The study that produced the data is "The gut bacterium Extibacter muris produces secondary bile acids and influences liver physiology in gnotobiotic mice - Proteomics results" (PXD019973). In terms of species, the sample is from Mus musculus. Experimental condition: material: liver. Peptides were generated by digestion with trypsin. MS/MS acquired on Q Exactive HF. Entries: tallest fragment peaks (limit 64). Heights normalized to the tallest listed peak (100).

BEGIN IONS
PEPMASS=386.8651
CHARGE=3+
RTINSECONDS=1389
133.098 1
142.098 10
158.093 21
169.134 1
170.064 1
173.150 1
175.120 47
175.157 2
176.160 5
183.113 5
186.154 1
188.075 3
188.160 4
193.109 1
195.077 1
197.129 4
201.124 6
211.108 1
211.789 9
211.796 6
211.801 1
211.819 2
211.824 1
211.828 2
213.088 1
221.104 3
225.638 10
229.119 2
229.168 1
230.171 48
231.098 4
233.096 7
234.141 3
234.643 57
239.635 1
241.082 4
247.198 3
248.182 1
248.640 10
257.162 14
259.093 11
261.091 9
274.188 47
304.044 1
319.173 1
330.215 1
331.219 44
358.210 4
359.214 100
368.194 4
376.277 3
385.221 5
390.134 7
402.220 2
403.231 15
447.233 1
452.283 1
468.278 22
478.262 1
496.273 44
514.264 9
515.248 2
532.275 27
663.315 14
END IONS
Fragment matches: y1 (175.120); y2 (274.188); y3 (403.231); y4 (532.275); y5 (663.315); b1 (359.214); b2 (496.273); b2++ (248.640); y1-NH3 (158.093); y2-NH3 (257.162); y3-H2O (385.221); y4-H2O (514.264); y4-NH3 (515.248); b2-H2O (478.262); b2-H2O++ (239.635); a1 (331.219); a2 (468.278); int(EV-CO) (201.124); int(EV-H2O) (211.108); int(EV) (229.119); int(EE-CO) (231.098); int(ME-CO) (233.096); int(EE-H2O) (241.082); int(EE) (259.093); int(ME) (261.091); int(MEE) (390.134); intact tag (230.171)
Best match: (tmt)-EHMEEVR
Certainty: 99%
Calculated mass: 1157.5702 Da | Mass error: +2.8 ppm | Bond coverage: 6 of 6 | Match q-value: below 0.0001 | Protein's organism: Mus musculus | Neutral mass: 1157.573 Da